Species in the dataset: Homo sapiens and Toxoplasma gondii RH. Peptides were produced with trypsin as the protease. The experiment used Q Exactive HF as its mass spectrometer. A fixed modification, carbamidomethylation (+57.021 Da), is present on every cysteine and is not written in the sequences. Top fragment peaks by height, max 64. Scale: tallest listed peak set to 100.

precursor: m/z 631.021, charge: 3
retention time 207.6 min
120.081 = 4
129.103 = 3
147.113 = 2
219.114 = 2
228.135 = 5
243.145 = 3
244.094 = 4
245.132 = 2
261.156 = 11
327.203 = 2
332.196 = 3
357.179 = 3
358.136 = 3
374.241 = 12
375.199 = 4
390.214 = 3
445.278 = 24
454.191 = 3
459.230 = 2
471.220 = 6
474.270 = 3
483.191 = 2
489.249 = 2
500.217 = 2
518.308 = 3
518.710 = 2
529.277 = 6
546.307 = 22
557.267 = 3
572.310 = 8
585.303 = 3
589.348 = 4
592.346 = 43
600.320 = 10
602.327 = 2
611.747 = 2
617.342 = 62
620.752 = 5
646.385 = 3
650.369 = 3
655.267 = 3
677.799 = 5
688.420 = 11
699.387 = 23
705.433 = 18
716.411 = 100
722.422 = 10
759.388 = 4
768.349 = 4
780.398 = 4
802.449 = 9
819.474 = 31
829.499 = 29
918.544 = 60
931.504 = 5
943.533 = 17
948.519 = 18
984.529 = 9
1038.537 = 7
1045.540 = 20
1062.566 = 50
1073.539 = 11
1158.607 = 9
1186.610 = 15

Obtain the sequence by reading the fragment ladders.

For precursor m/z 631.021 and charge 3+: neutral mass 1890.041 Da.

y ladder, read from the C-terminal end, beginning with water plus a proton (19.018):
y1 147.113: +128.095 = K
y2 261.156: +114.043 = N
y3 374.241: +113.085 = L/I
y4 445.278: +71.037 = A
y5 592.346: +147.068 = F
y6 705.433: +113.087 = L/I
y7 819.474: +114.041 = N
y8 948.519: +129.045 = E
y9 1062.566: +114.047 = N
Step from the last y ion to MH+: 828.48 = a gap of unknown composition

b series, N-terminal residue first, counted from a proton (1.007):
b2 243.145: +242.138 = a mass that would fit E + L/I, or K + N
b3 390.214: +147.069 = F
b ion 546.307: +156.093 = a mass that would fit R, or G + V
b ion 617.342: +71.035 = A
b ion 716.411: +99.069 = V
b ion 829.499: +113.088 = L/I
b ion 943.533: +114.034 = N

These steps get as far as [gap 242.138]F[gap 156.093]AVLNENLFALNK, leaving the gaps open. Any L could be I.

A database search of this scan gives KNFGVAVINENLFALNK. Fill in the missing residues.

The gap of 242.138 is KN, calculated 242.138.
The gap of 156.093 is GV, calculated 156.090.
The peptide's calculated mass is 1890.036 Da.

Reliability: 99%
Peak assignments: 147.11 (y1), 261.16 (y2), 374.24 (y3), 445.28 (y4), 592.35 (y5), 705.43 (y6), 819.47 (y7), 948.52 (y8), 1062.57 (y9), 243.15 (b2), 390.21 (b3), 546.31 (b5), 617.34 (b6), 716.41 (b7), 829.50 (b8), 943.53 (b9), 129.10 (y1-18), 802.45 (y7-17), 1045.54 (y9-17), 1158.61 (y10-17), 529.28 (b5-17), 600.32 (b6-17), 699.39 (b7-17), 585.30 (b11-17^2+), 518.31 (a5), 589.35 (a6), 688.42 (a7), 219.11 (int. FA), 228.14 (int. IN), 244.09 (int. NE), 327.20 (int. VIN), 332.20 (int. LFA), 357.18 (int. INE), 358.14 (int. NEN), 471.22 (int. INEN), 120.08 (immonium F)